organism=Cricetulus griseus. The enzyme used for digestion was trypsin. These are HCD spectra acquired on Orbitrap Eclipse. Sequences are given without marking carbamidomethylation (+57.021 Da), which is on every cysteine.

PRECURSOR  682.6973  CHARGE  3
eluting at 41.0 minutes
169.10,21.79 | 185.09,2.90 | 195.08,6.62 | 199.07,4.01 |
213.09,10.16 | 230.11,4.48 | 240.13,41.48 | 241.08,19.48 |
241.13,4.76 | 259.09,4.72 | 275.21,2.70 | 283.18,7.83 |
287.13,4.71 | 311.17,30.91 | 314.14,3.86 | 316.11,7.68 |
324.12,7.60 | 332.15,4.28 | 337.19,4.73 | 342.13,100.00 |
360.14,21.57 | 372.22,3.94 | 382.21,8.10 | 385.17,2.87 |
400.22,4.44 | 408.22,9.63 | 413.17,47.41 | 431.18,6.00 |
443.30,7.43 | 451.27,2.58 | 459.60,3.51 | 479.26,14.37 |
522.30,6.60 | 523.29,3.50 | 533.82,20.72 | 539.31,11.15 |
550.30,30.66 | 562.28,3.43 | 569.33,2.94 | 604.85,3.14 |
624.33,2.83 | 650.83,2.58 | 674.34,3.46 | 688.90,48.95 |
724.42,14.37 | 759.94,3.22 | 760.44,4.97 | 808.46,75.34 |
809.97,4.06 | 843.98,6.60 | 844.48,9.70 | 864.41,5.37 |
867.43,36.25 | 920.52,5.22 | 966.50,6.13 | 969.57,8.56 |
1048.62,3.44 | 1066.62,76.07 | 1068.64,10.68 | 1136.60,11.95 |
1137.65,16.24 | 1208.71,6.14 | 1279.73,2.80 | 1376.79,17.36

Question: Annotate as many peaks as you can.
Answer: int. AP (169.10); int. APA (240.13); b2-H2O+ (241.08); b2+ (259.09); y2+ (275.21); int. APAA (311.17); a3+ (332.15); int. PAAP (337.19); b3-H2O+ (342.13); b3+ (360.14); int. PAAPA (408.22); b4-H2O+ (413.17); b4+ (431.18); y4+ (443.30); int. PAAPAA (479.26); y10++ (533.82); y11++ (569.33); y12++ (604.85); int. PPAEKT (624.33); y14++ (688.90); y15++ (724.42); y16++ (759.94); y16++ 13C (760.44); y17++ (808.46); y18++ (843.98); y18++ 13C (844.48); y9+ (969.57); y10-H2O+ (1048.62); y10+ (1066.62); y11+ (1137.65); y12+ (1208.71); y13+ (1279.73); y14+ (1376.79)

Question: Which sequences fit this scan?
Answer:
1) (ac)-SETAPAAPAAAPPAEKTPAKK (confident)

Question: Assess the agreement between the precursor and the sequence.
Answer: The deviation from the calculated m/z of 682.7004 is -4.5 ppm.

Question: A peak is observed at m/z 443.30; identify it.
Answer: Ion y4+ is the peak at m/z 443.30: the last 4 residues (PAKK), charge 1+.

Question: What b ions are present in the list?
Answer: b2, b3 and b4.

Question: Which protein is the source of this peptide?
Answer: H1.2 linker histone, cluster member (LOC100752904, G3HDU1), residues 2 to 22.